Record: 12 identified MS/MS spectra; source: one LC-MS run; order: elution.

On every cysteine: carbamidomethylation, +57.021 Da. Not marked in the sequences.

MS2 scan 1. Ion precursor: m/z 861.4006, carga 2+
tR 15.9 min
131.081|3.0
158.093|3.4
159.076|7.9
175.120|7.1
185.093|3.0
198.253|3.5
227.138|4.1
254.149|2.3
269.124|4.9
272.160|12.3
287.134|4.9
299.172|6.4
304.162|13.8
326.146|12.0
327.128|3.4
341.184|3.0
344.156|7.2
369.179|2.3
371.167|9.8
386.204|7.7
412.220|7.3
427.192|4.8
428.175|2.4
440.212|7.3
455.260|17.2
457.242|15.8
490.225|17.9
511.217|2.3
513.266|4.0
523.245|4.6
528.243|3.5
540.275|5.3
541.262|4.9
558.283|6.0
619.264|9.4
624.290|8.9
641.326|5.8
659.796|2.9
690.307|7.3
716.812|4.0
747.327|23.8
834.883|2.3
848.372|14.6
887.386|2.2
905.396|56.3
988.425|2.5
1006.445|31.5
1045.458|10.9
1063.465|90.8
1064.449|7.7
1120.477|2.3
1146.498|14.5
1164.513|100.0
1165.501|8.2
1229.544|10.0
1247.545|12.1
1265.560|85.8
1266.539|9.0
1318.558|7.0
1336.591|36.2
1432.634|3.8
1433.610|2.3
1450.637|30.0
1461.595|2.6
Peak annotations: y1 +R (175.120), y2 +E (304.162), y4 +GE (490.225), y5 +E (619.264), y6 +A (690.307), y7 +G (747.327), y8 +T (848.372), y9 +G (905.396), y10 +T (1006.445), y11 +G (1063.465), y12 +T (1164.513), y13 +T (1265.560), y14 +A (1336.591), y15 +N (1450.637), b2 +SA (159.076), b3 +I (272.160), b4 +N (386.204), b5 +A (457.242), b6 +T (558.283), y1-NH3 (158.093), y2-NH3 (287.134), y9-H2O (887.386), y10-H2O (988.425), y11-H2O (1045.458), y12-H2O (1146.498), y13-H2O (1247.545), y14-H2O^2+ (659.796), y15-H2O (1432.634), y15-NH3 (1433.610), y15-H2O^2+ (716.812), b3-H2O (254.149), b4-NH3 (369.179), b5-NH3 (440.212), b6-H2O (540.275), b6-NH3 (541.262), b7-H2O (641.326), a2 (131.081), int(AIN) (299.172)
Peptide matches: {"SAINATTGTGTGAEGEER": 0.99}
Modified residues: none; Molecular formula: C67H112N22O31; Monoisotopic mass: 1720.7864 Da; Error: +0.2 ppm; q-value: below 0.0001

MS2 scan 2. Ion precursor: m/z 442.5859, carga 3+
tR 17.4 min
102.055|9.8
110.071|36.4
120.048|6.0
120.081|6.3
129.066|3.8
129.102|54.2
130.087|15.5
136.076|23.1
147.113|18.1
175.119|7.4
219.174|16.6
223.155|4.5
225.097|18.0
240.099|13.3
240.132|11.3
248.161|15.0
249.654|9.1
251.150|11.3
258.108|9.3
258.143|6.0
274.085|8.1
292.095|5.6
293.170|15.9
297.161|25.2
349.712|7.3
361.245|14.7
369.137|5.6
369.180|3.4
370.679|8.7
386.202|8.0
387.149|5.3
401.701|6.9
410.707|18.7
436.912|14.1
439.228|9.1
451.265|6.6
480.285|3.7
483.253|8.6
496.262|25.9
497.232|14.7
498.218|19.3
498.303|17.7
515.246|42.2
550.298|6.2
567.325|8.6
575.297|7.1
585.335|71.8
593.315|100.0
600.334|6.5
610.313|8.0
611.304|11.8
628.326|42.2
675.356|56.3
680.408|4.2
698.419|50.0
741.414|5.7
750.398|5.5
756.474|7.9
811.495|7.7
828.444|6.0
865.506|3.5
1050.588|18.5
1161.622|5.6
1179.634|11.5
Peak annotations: y1 +K (147.113), y2 +T (248.161), y3 +L (361.245), y4 +H (498.303), y4^2+ (249.654), y5 +S (585.335), y5^2+ (293.170), y6 +L (698.419), y6^2+ (349.712), y7 +I (811.495), b2 +KE (258.143), b3 +Q (386.202), b4 +E (515.246), b5 +I (628.326), b6 +L (741.414), b7 +S (828.444), b8^2+ +H (483.253), b10 +LT (1179.634), y1-H2O (129.102), y1-NH3 (130.087), y4-H2O (480.285), y5-H2O (567.325), y6-H2O (680.408), y9-H2O (1050.588), b2-H2O (240.132), b3-NH3 (369.180), b4-H2O (497.232), b4-NH3 (498.218), b5-H2O (610.313), b5-NH3 (611.304), b10-H2O (1161.622), a5 (600.334), precursor-NH3^3+ (436.912), int(HL-CO) (223.155), int(SH) (225.097), int(EQ-H2O) (240.099), int(HL) (251.150), int(EQ) (258.108), int(EQE-H2O) (369.137), int(EQE) (387.149), int(SHLT) (439.228), int(ILSH) (451.265), E immonium (102.055), H immonium (110.071)
Peptide matches: {"KEQEILSHLTK": 0.99}
Modified residues: none; Molecular formula: C58H100N16O19; Monoisotopic mass: 1324.7351 Da; Error: +0.6 ppm; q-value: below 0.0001

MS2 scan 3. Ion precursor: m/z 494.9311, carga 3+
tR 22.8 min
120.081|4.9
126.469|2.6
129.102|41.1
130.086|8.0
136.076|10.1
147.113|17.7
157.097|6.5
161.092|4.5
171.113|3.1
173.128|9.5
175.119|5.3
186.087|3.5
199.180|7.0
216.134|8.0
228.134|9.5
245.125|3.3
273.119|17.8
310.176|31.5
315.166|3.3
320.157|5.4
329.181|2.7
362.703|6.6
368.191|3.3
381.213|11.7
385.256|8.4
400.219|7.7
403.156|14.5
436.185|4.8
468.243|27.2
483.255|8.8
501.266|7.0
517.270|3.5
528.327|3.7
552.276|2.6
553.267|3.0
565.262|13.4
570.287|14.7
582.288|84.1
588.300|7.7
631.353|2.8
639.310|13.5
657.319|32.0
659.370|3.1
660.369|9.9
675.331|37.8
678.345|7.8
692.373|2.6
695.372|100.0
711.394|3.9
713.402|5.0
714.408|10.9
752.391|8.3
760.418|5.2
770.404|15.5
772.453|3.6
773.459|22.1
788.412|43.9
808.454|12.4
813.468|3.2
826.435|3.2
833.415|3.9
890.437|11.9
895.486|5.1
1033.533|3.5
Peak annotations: y1 +K (147.113), y2 +Y (310.176), y3 +A (381.213), y4 +S (468.243), y5 +N (582.288), y6 +I (695.372), y7 +L (808.454), y8 +S (895.486), b3 +KAE (329.181), b4 +A (400.219), b5 +T (501.266), b6 +S (588.300), b7 +S (675.331), b8 +L (788.412), y1-H2O (129.102), y1-NH3 (130.086), y5-NH3 (565.262), y6-NH3 (678.345), b5-H2O (483.255), b6-H2O (570.287), b7-H2O (657.319), b8-H2O (770.404), a8 (760.418), int(IN) (228.134), int(NSA) (273.119), int(INS) (315.166), int(NSAY) (436.185), Y immonium (136.076)
Peptide matches: {"KAEATSSLINSAYK": 0.99}
Modified residues: none; Molecular formula: C64H107N17O23; Monoisotopic mass: 1481.7726 Da; Error: -0.7 ppm; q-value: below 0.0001

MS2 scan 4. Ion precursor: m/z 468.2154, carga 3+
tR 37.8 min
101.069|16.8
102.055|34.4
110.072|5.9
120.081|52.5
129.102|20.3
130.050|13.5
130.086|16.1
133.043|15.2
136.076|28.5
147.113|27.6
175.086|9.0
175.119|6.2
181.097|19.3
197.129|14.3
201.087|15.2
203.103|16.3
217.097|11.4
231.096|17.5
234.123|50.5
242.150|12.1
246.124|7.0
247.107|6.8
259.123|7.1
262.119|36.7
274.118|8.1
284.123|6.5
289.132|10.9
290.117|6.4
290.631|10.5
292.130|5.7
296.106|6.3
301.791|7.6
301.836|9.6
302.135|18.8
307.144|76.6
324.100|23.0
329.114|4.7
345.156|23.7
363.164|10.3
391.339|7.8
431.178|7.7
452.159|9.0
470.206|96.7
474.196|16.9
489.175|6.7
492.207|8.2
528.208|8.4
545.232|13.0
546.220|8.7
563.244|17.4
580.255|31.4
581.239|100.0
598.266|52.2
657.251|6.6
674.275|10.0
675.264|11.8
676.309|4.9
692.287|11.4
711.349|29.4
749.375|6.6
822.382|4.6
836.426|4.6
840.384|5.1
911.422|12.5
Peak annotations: y1 +K (147.113), y2 +C (307.144), y3 +Y (470.206), y4 +Q (598.266), y5 +L (711.349), y6 +E (840.384), y7 +A (911.422), b2 +NF (262.119), b3 +T (363.164), b4 +E (492.207), b5 +A (563.244), b6 +E (692.287), y1-H2O (129.102), y1-NH3 (130.086), y2-H2O (289.132), y2-NH3 (290.117), y4-H2O (580.255), y4-NH3 (581.239), y6-H2O (822.382), b3-H2O (345.156), b4-H2O (474.196), b5-H2O (545.232), b5-NH3 (546.220), b6-H2O (674.275), b6-NH3 (675.264), a2 (234.123), int(EA) (201.087), int(TE-CO) (203.103), int(TE) (231.096), int(LQ) (242.150), int(TEA-H2O) (284.123), int(QY) (292.130), int(YC-CO) (296.106), int(TEA) (302.135), int(YC) (324.100), int(TEAE) (431.178), int(QYC) (452.159), E immonium (102.055), F immonium (120.081), C(cam) immonium (133.043), Y immonium (136.076)
Peptide matches: {"NFTEAELQYCK": 0.99}
Modified residues: only the fixed ones; Molecular formula: C61H91N15O21S; Monoisotopic mass: 1401.6235 Da; Error: +0.6 ppm; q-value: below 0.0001

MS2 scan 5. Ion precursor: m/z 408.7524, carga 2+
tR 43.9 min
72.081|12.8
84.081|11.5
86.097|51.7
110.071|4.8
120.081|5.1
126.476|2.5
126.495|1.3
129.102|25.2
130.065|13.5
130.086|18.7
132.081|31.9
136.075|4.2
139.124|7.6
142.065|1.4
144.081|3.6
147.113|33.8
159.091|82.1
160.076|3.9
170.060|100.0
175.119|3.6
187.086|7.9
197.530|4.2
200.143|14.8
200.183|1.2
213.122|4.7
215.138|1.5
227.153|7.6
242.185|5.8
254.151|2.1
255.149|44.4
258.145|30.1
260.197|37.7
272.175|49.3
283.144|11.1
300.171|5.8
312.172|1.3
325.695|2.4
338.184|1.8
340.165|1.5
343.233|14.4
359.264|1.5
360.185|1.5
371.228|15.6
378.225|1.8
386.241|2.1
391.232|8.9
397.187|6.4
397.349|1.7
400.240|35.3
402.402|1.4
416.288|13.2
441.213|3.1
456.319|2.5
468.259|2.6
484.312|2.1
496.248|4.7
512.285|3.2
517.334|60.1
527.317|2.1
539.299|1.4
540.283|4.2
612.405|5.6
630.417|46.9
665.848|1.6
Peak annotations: y1 +K (147.113), y2 +I (260.197), y3 +V (359.264), y4 +G (416.288), y5 +T (517.334), y6 +L (630.417), b2 +WL (300.171), y1-H2O (129.102), y1-NH3 (130.086), y2-H2O (242.185), y6-H2O (612.405), b5-H2O (539.299), a2 (272.175), precursor-NH3^2+ (400.240), int(LT) (215.138), int(TGV) (258.145), int(LTGV) (371.228), V immonium (72.081), K-NH3 immonium (84.081), L/I immonium (86.097), W immonium (159.091)
Peptide matches: {"WLTGVIK": 0.99}
Modified residues: none; Molecular formula: C40H65N9O9; Monoisotopic mass: 815.4905 Da; Error: -0.3 ppm; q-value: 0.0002

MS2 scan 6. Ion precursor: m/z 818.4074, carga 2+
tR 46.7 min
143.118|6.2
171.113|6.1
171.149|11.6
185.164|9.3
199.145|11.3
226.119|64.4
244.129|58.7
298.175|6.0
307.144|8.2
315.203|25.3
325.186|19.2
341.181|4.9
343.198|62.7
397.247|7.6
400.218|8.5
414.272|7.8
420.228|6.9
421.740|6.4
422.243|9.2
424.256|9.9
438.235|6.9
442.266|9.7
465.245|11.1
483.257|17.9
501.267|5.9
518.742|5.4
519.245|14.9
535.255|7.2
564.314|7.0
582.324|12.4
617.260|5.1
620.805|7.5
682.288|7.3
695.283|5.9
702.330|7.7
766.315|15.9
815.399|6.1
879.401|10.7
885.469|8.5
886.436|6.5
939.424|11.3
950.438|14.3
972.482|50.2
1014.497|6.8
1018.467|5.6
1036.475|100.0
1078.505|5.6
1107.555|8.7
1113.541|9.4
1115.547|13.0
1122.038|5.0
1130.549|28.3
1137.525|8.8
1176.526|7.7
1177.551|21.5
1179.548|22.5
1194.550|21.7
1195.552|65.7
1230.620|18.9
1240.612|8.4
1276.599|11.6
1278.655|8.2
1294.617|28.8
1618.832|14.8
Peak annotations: y2 +CK (307.144), y3 +L (420.228), y4 +D (535.255), y5 +M[Oxidation] (682.288), y8 +GTV (939.424), y9 +P (1036.475), y9^2+ (518.742), y10 +T (1137.525), y11 +G (1194.550), b3 +GSV (244.129), b4 +V (343.198), b5 +V (442.266), y9-CH4SO (972.482), y9-H2O (1018.467), y11-CH4SO (1130.549), y11-H2O (1176.526), y12-NH3 (1276.599), b3-H2O (226.119), b4-H2O (325.186), b5-H2O (424.256), b7-H2O (582.324), a4 (315.203), a5 (414.272), int(VV-CO) (171.149), int(VV) (199.145), int(PGTVM[Oxidation]D) (617.260)
Peptide matches: {"GSVVVGTPGTVM[Oxidation]DLCK": 0.99}
Modified residues: oxidation on M12; Molecular formula: C68H118N18O24S2; Monoisotopic mass: 1634.8008 Da; Error: -0.3 ppm; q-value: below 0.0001

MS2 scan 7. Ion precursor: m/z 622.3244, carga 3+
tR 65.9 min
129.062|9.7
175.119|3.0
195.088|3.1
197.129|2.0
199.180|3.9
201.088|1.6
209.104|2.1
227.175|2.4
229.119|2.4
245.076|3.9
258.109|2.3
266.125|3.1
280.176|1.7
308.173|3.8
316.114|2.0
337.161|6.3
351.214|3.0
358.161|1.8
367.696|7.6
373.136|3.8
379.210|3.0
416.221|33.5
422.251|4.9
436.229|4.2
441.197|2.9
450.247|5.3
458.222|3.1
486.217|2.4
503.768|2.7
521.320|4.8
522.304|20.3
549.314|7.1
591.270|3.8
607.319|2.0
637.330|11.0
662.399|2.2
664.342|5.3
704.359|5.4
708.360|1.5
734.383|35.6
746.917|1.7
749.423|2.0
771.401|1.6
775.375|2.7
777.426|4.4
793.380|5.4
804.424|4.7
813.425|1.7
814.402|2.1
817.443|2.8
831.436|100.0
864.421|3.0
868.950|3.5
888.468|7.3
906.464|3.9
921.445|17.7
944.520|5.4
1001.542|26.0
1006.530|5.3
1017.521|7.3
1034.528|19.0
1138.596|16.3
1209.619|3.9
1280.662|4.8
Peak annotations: y1 +R (175.119), y4 +FLS (522.304), y5 +D (637.330), y6 +P (734.383), y6^2+ (367.696), y7 +P (831.436), y7^2+ (416.221), y8 +I (944.520), y9 +G (1001.542), y10 +H (1138.596), y14^2+ (746.917), y15^2+ +D (804.424), y16^2+ +E (868.950), b3 +GAE (258.109), b4 +D (373.136), b5 +L (486.217), b9 (864.421), b10 +G (921.445), b11 +I (1034.528), y7-H2O (813.425), y7-NH3 (814.402), a5 (458.222), a11 (1006.530), int(HG) (195.088), int(AE) (201.088), int(AH) (209.104), int(DL) (229.119), int(ED) (245.076), int(AHG) (266.125), int(HGI) (308.173), int(AED) (316.114), int(AAHG) (337.161), int(EDL) (358.161), int(VAAH) (379.210)
Peptide matches: {"GAEDLVAAHGIPPDFLSR": 0.99}
Modified residues: none; Molecular formula: C83H129N23O26; Monoisotopic mass: 1863.9479 Da; Error: +1.9 ppm; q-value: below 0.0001

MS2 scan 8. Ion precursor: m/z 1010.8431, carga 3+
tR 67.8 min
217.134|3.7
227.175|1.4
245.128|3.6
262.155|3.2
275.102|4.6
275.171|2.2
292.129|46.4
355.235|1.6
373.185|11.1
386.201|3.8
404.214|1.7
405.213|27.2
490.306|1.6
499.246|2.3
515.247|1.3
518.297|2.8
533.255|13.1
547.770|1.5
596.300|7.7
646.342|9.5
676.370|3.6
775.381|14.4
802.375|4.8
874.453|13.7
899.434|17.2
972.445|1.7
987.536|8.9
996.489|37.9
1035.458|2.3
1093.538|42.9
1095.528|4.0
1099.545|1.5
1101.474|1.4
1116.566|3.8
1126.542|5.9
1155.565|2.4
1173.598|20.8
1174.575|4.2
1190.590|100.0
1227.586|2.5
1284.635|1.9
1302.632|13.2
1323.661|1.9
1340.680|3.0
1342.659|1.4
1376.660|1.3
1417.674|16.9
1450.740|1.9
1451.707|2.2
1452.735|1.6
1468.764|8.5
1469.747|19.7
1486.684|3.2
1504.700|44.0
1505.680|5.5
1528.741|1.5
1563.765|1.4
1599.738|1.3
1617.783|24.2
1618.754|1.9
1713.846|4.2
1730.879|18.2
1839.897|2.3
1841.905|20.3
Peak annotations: y8 (802.375), y9 +P (899.434), y10 +P (996.489), y11 +P (1093.538), y12 +P (1190.590), b11 (1126.542), b12 +T (1227.586), b13 +I (1340.680), b14 +Q (1468.764), b14-H2O (1450.740), b14-NH3 (1451.707), int(QPF) (373.185)
Peptide matches: {"EALSAFSSPHVTIQPFQPPPPPNSASGNR": 0.90}
Modified residues: none; Molecular formula: C135H204N38O42; Monoisotopic mass: 3029.4995 Da; Error: +2.6 ppm; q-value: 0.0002

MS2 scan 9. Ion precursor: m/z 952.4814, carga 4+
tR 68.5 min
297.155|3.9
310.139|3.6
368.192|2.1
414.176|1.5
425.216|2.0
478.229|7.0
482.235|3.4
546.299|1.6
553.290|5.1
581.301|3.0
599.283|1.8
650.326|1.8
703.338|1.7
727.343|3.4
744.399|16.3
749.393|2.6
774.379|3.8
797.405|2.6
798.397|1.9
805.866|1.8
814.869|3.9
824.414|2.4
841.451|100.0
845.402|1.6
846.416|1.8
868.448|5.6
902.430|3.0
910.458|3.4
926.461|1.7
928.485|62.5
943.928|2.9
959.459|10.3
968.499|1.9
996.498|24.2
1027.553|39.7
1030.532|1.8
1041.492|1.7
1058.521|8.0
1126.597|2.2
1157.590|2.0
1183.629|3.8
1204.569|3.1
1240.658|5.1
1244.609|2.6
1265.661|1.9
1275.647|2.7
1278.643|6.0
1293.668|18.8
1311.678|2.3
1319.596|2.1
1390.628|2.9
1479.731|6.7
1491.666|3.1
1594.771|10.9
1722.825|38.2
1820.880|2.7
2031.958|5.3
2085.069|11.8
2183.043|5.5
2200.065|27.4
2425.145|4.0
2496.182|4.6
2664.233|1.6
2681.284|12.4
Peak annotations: y6 (546.299), y8 +PT (744.399), y9 +P (841.451), y10 +S (928.485), y11 +V (1027.553), y13 +GV (1183.629), y14 +G (1240.658), y15 +A (1311.678), y24 (2085.069), b6 (553.290), b7 +P (650.326), b8 +F (797.405), b9 +A (868.448), b10 +Q (996.498), b13 +PTV (1293.668), b14 +W (1479.731), b15 +D (1594.771), b16 +Q (1722.825), b17^2+ +P (910.458), b19 +PD (2031.958), b21 +PA (2200.065), b24 +PGA (2425.145), b25 +A (2496.182), b28 +AGG (2681.284), y9-NH3 (824.414), b13-H2O (1275.647), b21-NH3 (2183.043), b24-NH3^2+ (1204.569), b28-NH3 (2664.233), a10 (968.499), int(AQP) (297.155), int(PPD) (310.139), int(PGAAA) (368.192), int(PGAAAG) (425.216), int(PPDPA) (478.229), int(PTVWD) (599.283), int(PTVWDQ) (727.343)
Peptide matches: {"AGRPGNPFAQPTVWDQPPDPAPGAAAGGVVSPPTGAAATR": 0.99}
Modified residues: none; Molecular formula: C168H256N50O52; Monoisotopic mass: 3805.8925 Da; Error: +1.1 ppm; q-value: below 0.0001

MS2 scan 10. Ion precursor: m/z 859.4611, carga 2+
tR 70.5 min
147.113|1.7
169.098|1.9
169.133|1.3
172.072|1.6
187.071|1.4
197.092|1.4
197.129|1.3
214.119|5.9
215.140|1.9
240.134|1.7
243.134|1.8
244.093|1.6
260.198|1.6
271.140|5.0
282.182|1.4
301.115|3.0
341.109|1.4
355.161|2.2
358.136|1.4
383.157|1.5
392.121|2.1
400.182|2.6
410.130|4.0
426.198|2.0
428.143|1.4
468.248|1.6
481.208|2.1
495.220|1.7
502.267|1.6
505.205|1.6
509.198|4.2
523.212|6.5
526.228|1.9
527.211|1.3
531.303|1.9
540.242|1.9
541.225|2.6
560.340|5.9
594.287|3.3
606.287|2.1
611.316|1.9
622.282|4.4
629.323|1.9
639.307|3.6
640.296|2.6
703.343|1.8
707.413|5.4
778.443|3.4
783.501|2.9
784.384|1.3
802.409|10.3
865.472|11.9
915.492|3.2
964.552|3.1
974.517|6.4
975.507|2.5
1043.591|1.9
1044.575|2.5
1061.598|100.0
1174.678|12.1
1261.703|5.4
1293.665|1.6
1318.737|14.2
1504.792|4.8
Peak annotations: y1 +K (147.113), y2 +L (260.198), y5 +SNV (560.340), y6 +F (707.413), y7 +A (778.443), y8 +S (865.472), y9 +V (964.552), y10 +P (1061.598), y10^2+ (531.303), y11 +L (1174.678), y12 +S (1261.703), y13 +G (1318.737), y15 +GE (1504.792), b2 +VN (214.119), b3 +G (271.140), b4 +E (400.182), y10-H2O (1043.591), y10-NH3 (1044.575), b2-NH3 (197.092), b4-NH3 (383.157), b6-H2O (526.228), b6-NH3 (527.211), b7-H2O (639.307), b7-NH3 (640.296), int(PV-CO) (169.133), int(NG) (172.072), int(GE) (187.071), int(PV) (197.129), int(GEG) (244.093), int(NGE) (301.115), int(NGEG) (358.136), int(PVSAF) (502.267)
Peptide matches: {"VNGEGSLPVSAFSNVLK": 0.99}
Modified residues: none; Molecular formula: C76H124N20O25; Monoisotopic mass: 1716.9046 Da; Error: +1.7 ppm; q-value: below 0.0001

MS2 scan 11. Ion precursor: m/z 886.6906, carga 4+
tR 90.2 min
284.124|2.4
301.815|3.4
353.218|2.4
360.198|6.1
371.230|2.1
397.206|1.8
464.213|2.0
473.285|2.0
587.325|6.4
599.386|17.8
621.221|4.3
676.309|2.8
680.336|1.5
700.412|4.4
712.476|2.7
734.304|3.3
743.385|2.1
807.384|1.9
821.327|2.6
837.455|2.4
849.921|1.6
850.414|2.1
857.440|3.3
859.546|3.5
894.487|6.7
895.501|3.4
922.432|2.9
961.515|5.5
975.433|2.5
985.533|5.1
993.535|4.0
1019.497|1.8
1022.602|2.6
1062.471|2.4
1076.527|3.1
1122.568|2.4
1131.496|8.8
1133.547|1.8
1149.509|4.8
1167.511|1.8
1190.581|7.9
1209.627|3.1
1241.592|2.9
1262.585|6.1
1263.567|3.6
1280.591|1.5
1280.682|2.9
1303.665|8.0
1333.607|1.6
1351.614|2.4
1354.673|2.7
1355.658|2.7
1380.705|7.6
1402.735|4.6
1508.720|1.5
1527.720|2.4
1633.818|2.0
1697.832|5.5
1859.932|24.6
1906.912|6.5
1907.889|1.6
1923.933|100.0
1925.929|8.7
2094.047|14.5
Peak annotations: y4 (360.198), y5 +I (473.285), y6 +N (587.325), y7 +L (700.412), y8 +H (837.455), y9 +G (894.487), y12 +SEV (1209.627), y14 +GN (1380.705), y15 +M[Oxidation] (1527.720), y17 +GL (1697.832), y19 +PE (1923.933), y21 +GL (2094.047), y32^3+ (1076.527), b5 (464.213), b8 +TEL (807.384), b9 +D (922.432), b12 +ASS (1167.511), b13 +L (1280.591), b14 +A (1351.614), y19-CH4SO (1859.932), y19-NH3 (1906.912), y33-H2O^2+ (1633.818), b10-H2O (975.433), b11-H2O (1062.471), b12-H2O (1149.509), b13-H2O (1262.585), b14-H2O (1333.607), int(PEG) (284.124), int(SLAV) (371.230), int(GLPE) (397.206)
Peptide matches: {"SATGFTELDASSLAVGLPEGLM[Oxidation]GNSEVGHLNIGAGR": 0.99}
Modified residues: oxidation on M22; Molecular formula: C150H243N43O54S; Monoisotopic mass: 3542.7311 Da; Error: +0.6 ppm; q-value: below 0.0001

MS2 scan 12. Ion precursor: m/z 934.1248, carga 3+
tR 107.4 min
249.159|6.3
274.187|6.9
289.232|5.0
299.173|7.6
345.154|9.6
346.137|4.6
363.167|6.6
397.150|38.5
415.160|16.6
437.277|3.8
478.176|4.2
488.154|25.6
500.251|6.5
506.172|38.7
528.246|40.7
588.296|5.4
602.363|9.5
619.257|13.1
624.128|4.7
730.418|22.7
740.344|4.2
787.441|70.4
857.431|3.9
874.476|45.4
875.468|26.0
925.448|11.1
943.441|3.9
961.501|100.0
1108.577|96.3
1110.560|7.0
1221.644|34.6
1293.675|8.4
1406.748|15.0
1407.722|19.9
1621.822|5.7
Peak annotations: y2 +VR (274.187), y5 +NTI (602.363), y7 +GA (730.418), y8 +G (787.441), y9 +S (874.476), y10 +S (961.501), y11 +F (1108.577), y12 +L (1221.644), y14 +NA (1406.748), b3 +[Gln->pyro-Glu]-QFS (346.137), b4 +C (506.172), b5 +L (619.257), b4-H2O (488.154), a4 (478.176), int(INA) (299.173)
Peptide matches: {"[Gln->pyro-Glu]-QFSCLSTGTQSTINALFSSGGANTIVR": 0.90}
Modified residues: cyclisation to pyroglutamate on the N-terminus; Molecular formula: C119H190N34O42S; Monoisotopic mass: 2799.3498 Da; Error: +1.0 ppm; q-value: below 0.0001

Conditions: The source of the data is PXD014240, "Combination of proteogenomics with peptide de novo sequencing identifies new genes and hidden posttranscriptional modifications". Sampled organism(s): Sordaria macrospora. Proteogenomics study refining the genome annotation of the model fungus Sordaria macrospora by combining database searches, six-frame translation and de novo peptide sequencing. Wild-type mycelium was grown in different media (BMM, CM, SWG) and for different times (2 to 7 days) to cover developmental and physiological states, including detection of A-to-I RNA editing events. The sample: strain: R19027 (wild type); genotype: wild type; genome: PRJNA391581; material: mycelium; time: 7 days; medium: BMM liquid medium; method: trypsin digestion, pH 8. Protease used: trypsin.